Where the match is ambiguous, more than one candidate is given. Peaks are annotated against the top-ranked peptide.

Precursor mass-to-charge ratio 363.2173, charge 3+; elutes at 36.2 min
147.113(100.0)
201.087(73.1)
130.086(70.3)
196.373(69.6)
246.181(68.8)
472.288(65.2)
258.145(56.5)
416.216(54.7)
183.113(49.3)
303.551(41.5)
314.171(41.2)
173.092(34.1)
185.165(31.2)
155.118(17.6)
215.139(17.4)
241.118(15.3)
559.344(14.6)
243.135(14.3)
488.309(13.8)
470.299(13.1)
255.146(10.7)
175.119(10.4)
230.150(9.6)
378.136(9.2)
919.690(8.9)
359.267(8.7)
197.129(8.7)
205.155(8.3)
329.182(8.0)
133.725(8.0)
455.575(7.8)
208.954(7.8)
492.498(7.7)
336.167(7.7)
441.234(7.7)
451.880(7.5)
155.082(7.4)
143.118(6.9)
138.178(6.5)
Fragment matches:
147.113 y1
201.087 AE internal
130.086 y1-17
246.181 y2
258.145 b2
416.216 b4
314.171 LAE internal
173.092 b3^2
215.139 EL-28 internal
241.118 b2-17
559.344 y5
243.135 EL internal
488.309 y4
470.299 y4-18
230.150 a2
359.267 y3
Interpretation: KQ(deam)SALAELVK
Match probability: 95%
Also possible: n/a
Mods: deamidation on Q2
Backbone bonds with an ion: 8 of 9
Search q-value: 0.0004
Source protein: Albumin (ALB, P35747)
Position in protein: 548-557
Taxon: Equus caballus
Neutral mass: 1086.630 Da

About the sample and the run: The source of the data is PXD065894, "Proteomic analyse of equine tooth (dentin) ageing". Sample from Equus caballus. The sample: material: dentin. The proteins underwent trypsin digestion. Spectrometer: Q Exactive HF.